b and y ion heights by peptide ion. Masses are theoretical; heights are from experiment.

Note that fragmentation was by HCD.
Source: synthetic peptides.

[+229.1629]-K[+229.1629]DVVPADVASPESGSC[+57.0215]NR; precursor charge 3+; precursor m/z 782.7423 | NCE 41
x: 175.119; intensity: 5; ion: y1
x: 289.162; intensity: 2; ion: y2
x: 294.218; intensity: 1; ion: b1++
x: 351.731; intensity: 100; ion: b2++
x: 401.265; intensity: 35; ion: b3++
x: 449.193; intensity: 1; ion: y3
x: 450.800; intensity: 27; ion: b4++
x: 453.690; intensity: 2; ion: y8++
x: 499.326; intensity: 3; ion: b5++
x: 534.845; intensity: 4; ion: b6++
x: 536.225; intensity: 2; ion: y4
x: 587.428; intensity: 2; ion: b1
x: 592.358; intensity: 46; ion: b7++
x: 593.246; intensity: 3; ion: y5
x: 641.892; intensity: 4; ion: b8++
x: 677.411; intensity: 2; ion: b9++
x: 680.278; intensity: 14; ion: y6
x: 702.455; intensity: 18; ion: b2
x: 801.523; intensity: 10; ion: b3
x: 809.321; intensity: 5; ion: y7
x: 900.592; intensity: 8; ion: b4
x: 906.373; intensity: 12; ion: y8
x: 993.405; intensity: 7; ion: y9
x: 1064.443; intensity: 5; ion: y10
x: 1163.511; intensity: 4; ion: y11
x: 1183.709; intensity: 3; ion: b7
x: 1278.538; intensity: 1; ion: y12
x: 1446.628; intensity: 3; ion: y14

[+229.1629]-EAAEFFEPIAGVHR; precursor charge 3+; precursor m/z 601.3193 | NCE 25
x: 175.119; intensity: 4; ion: y1
x: 270.156; intensity: 2; ion: y5++
x: 312.178; intensity: 4; ion: y2
x: 375.224; intensity: 90; ion: y7++
x: 411.246; intensity: 1; ion: y3
x: 439.746; intensity: 4; ion: y8++
x: 468.268; intensity: 22; ion: y4
x: 501.287; intensity: 5; ion: b3
x: 513.280; intensity: 2; ion: y9++
x: 539.305; intensity: 31; ion: y5
x: 586.814; intensity: 1; ion: y10++
x: 630.330; intensity: 41; ion: b4
x: 652.389; intensity: 11; ion: y6
x: 749.442; intensity: 100; ion: y7
x: 777.398; intensity: 71; ion: b5
x: 814.420; intensity: 2; ion: b13++
x: 878.484; intensity: 11; ion: y8
x: 924.466; intensity: 20; ion: b6
x: 1025.553; intensity: 4; ion: y9
x: 1053.509; intensity: 31; ion: b7

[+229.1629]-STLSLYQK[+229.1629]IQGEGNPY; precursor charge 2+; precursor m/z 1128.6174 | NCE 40
x: 182.081; intensity: 6; ion: y1
x: 279.134; intensity: 90; ion: y2
x: 317.202; intensity: 60; ion: b1
x: 393.177; intensity: 3; ion: y3
x: 418.250; intensity: 78; ion: b2
x: 531.334; intensity: 59; ion: b3
x: 618.366; intensity: 100; ion: b4
x: 690.419; intensity: 50; ion: b8++
x: 731.450; intensity: 55; ion: b5
x: 746.961; intensity: 14; ion: b9++
x: 810.990; intensity: 13; ion: b10++
x: 839.501; intensity: 4; ion: b11++
x: 894.513; intensity: 41; ion: b6
x: 904.022; intensity: 5; ion: b12++
x: 989.554; intensity: 7; ion: b14++
x: 1022.572; intensity: 41; ion: b7
x: 1362.721; intensity: 6; ion: y10
x: 1379.830; intensity: 6; ion: b8

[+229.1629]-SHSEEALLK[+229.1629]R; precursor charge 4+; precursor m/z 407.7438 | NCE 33
x: 175.119; intensity: 45; ion: y1
x: 227.634; intensity: 63; ion: b2++
x: 266.692; intensity: 6; ion: y2++
x: 271.150; intensity: 29; ion: b3++
x: 317.202; intensity: 37; ion: b1
x: 323.234; intensity: 11; ion: y3++
x: 335.672; intensity: 21; ion: b4++
x: 379.776; intensity: 17; ion: y4++
x: 392.238; intensity: 4; ion: y8+++
x: 400.193; intensity: 23; ion: b5++
x: 415.295; intensity: 76; ion: y5++
x: 435.711; intensity: 21; ion: b6++
x: 437.924; intensity: 4; ion: y9+++
x: 454.261; intensity: 62; ion: b2
x: 479.816; intensity: 100; ion: y6++
x: 485.285; intensity: 6; ion: b9+++
x: 541.293; intensity: 5; ion: b3
x: 544.337; intensity: 73; ion: y7++
x: 587.853; intensity: 88; ion: y8++
x: 870.415; intensity: 3; ion: b6

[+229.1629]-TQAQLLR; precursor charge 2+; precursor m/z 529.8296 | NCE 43
x: 175.119; intensity: 99; ion: y1
x: 288.203; intensity: 7; ion: y2
x: 331.218; intensity: 18; ion: b1
x: 401.287; intensity: 7; ion: y3
x: 459.276; intensity: 45; ion: b2
x: 529.346; intensity: 10; ion: y4
x: 530.314; intensity: 99; ion: b3
x: 600.383; intensity: 10; ion: y5
x: 658.372; intensity: 100; ion: b4
x: 728.441; intensity: 13; ion: y6
x: 771.456; intensity: 31; ion: b5

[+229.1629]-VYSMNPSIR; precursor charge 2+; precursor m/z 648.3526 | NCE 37
x: 175.119; intensity: 100; ion: y1
x: 288.203; intensity: 7; ion: y2
x: 329.239; intensity: 49; ion: b1
x: 472.288; intensity: 28; ion: y4
x: 492.302; intensity: 23; ion: b2
x: 579.334; intensity: 41; ion: b3
x: 586.331; intensity: 10; ion: y5
x: 710.374; intensity: 49; ion: b4
x: 717.371; intensity: 11; ion: y6
x: 804.403; intensity: 25; ion: y7
x: 824.417; intensity: 80; ion: b5
x: 921.470; intensity: 6; ion: b6
x: 967.467; intensity: 63; ion: y8
x: 1008.502; intensity: 19; ion: b7

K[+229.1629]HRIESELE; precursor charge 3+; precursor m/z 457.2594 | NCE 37
x: 148.060; intensity: 69; ion: y1
x: 261.145; intensity: 11; ion: y2
x: 326.216; intensity: 14; ion: b3++
x: 382.758; intensity: 3; ion: b4++
x: 447.280; intensity: 26; ion: b5++
x: 490.796; intensity: 17; ion: b6++
x: 495.324; intensity: 6; ion: b2
x: 555.317; intensity: 100; ion: b7++
x: 611.859; intensity: 5; ion: b8++

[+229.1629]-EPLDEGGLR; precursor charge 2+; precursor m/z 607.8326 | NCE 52
x: 175.119; intensity: 100; ion: y1
x: 288.203; intensity: 6; ion: y2
x: 345.224; intensity: 5; ion: y3
x: 359.213; intensity: 64; ion: b1
x: 402.246; intensity: 36; ion: y4
x: 456.266; intensity: 18; ion: b2
x: 531.289; intensity: 34; ion: y5
x: 569.350; intensity: 8; ion: b3
x: 646.315; intensity: 4; ion: y6
x: 684.377; intensity: 22; ion: b4
x: 759.400; intensity: 2; ion: y7
x: 813.419; intensity: 2; ion: b5
x: 856.452; intensity: 9; ion: y8
x: 870.441; intensity: 2; ion: b6
x: 927.462; intensity: 1; ion: b7

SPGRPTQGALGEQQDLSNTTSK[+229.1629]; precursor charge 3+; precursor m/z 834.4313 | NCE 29
x: 185.092; intensity: 6; ion: b2
x: 376.276; intensity: 45; ion: y1
x: 398.215; intensity: 18; ion: b4
x: 426.720; intensity: 7; ion: b9++
x: 463.308; intensity: 61; ion: y2
x: 511.773; intensity: 7; ion: b11++
x: 564.355; intensity: 74; ion: y3
x: 576.294; intensity: 10; ion: b12++
x: 640.323; intensity: 18; ion: b13++
x: 665.403; intensity: 58; ion: y4
x: 724.374; intensity: 17; ion: b7
x: 761.866; intensity: 48; ion: b15++
x: 779.446; intensity: 64; ion: y5
x: 781.395; intensity: 35; ion: b8
x: 852.432; intensity: 40; ion: b9
x: 866.478; intensity: 100; ion: y6
x: 965.516; intensity: 69; ion: b10
x: 979.562; intensity: 31; ion: y7
x: 1022.538; intensity: 22; ion: b11
x: 1094.589; intensity: 28; ion: y8
x: 1151.580; intensity: 67; ion: b12
x: 1222.648; intensity: 19; ion: y9
x: 1279.639; intensity: 18; ion: b13
x: 1407.698; intensity: 12; ion: b14
x: 1522.724; intensity: 15; ion: b15

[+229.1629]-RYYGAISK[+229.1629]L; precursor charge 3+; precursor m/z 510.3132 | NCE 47
x: 132.102; intensity: 6; ion: y1
x: 193.639; intensity: 39; ion: b1++
x: 275.171; intensity: 5; ion: b2++
x: 356.703; intensity: 5; ion: b3++
x: 385.213; intensity: 31; ion: b4++
x: 386.271; intensity: 39; ion: b1
x: 420.732; intensity: 27; ion: b5++
x: 477.274; intensity: 8; ion: b6++
x: 489.360; intensity: 37; ion: y2
x: 520.790; intensity: 4; ion: b7++
x: 549.335; intensity: 4; ion: b2
x: 576.392; intensity: 100; ion: y3
x: 689.476; intensity: 15; ion: y4
x: 712.398; intensity: 5; ion: b3
x: 760.513; intensity: 3; ion: y5
x: 769.419; intensity: 30; ion: b4
x: 817.534; intensity: 6; ion: y6
x: 840.457; intensity: 31; ion: b5
x: 953.541; intensity: 7; ion: b6
x: 1040.573; intensity: 11; ion: b7